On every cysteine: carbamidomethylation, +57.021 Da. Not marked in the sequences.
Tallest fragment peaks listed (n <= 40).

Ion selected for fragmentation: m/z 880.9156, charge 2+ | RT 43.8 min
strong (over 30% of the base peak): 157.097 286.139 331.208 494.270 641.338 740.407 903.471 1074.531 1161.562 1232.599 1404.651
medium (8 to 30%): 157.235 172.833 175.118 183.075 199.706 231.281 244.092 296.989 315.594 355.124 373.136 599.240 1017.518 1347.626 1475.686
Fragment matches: 157.10 -> int GV; 175.12 -> y1; 331.21 -> y3; 494.27 -> y4; 641.34 -> y5; 740.41 -> y6; 903.47 -> y7; 1017.52 -> y8; 1074.53 -> y9; 1161.56 -> y10; 1232.60 -> y11; 1347.63 -> y12
Sequence: VEANDASGNYVFYGVR (prob. 99%)
Modified residues: none
Theoretical neutral mass: 1759.8166 Da
Backbone bonds with an ion: 11 of 15
Precursor neutral mass: 1759.817 Da
Cleavage: one end was not made by the enzyme
Residues whose order the peaks leave open: V1-N4, G14-V15

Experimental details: enzyme=trypsin. The peptide ions were fragmented by HCD; the mass spectrometer was Orbitrap Fusion Lumos.